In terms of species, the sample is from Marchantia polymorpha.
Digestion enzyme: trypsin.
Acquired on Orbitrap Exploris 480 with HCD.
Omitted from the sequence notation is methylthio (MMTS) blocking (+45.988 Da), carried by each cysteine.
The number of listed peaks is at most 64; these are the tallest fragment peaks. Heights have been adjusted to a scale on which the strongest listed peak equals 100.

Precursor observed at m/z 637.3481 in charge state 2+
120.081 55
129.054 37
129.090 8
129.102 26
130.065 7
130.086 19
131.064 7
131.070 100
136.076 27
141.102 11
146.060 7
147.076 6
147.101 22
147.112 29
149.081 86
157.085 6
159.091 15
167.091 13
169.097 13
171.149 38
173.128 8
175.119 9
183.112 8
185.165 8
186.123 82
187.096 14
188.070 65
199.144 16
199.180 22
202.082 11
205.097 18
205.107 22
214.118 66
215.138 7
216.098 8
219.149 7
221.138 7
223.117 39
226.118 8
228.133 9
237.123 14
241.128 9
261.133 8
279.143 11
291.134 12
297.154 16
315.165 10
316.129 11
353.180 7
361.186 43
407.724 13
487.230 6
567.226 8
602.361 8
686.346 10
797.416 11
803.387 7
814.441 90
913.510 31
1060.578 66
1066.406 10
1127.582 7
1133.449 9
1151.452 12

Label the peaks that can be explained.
{"120.081": "imm F", "129.102": "y_1-H2O+", "130.086": "y_1-NH3+", "147.112": "y_1+", "186.123": "a_2+", "214.118": "b_2+", "361.186": "b_3+", "407.724": "y_7++", "602.361": "y_5+", "797.416": "y_7-NH3+", "814.441": "y_7+", "913.510": "y_8+", "1060.578": "y_9+", "1127.582": "b_10+"}

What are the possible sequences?
  NVFVPDRDALK | 99%

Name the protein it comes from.
Uncharacterized protein (AXG93_163s1270, A0A176VCA7), residues 1074 to 1084.